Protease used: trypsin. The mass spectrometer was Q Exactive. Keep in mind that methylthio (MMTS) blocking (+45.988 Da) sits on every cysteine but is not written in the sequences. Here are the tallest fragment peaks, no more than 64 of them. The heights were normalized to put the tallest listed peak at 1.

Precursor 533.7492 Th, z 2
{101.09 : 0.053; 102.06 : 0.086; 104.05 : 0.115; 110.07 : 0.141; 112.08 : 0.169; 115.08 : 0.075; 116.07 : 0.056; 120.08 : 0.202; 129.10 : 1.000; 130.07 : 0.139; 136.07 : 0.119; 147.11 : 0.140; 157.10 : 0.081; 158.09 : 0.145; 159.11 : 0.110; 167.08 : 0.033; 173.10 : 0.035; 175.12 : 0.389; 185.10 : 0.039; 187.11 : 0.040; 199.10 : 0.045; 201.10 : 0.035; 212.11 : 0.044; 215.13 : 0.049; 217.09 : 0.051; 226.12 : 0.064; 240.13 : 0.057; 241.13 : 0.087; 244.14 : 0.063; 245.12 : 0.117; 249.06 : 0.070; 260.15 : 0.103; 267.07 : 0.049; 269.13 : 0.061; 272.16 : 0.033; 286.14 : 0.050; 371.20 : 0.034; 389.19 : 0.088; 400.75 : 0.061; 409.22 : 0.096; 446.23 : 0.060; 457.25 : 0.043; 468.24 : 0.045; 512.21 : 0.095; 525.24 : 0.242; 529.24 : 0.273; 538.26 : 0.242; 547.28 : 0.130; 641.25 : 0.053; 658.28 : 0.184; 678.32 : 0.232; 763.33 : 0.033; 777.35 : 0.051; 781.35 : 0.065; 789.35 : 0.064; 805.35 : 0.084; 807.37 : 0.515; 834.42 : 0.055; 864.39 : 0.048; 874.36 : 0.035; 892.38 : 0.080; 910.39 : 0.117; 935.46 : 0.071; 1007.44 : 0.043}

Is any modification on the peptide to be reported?
No, nothing to report.

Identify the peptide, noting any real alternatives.
1) REQDEFSR, probability 0.99

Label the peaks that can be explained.
175.12,y1
529.24,b4
525.24,precursor-NH3²⁺
538.26,y4
120.08,Imm-F
658.28,b5
158.09,y1-NH3
910.39,y7
409.22,y3
512.21,b4-NH3
805.35,b6
892.38,b7
781.35,y6
244.14,y2-H2O
269.13,b2-NH3
641.25,b5-NH3
777.35,a6
864.39,a7
874.36,b7-H2O

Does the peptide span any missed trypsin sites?
1 missed, following R1.

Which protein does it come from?
WIT1/2 N-terminal helical bundle domain-containing protein (KY290_032747, A0ABQ7UEK9), residues 726 to 733 (other genes whose proteins hold it: 1).

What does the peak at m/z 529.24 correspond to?
The ion b4 gives the peak at m/z 529.24; it corresponds to the first 4 residues (REQD), charge 1+.

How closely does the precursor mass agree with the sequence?
Compared with the calculated m/z (533.7492), the error amounts to -0.1 ppm.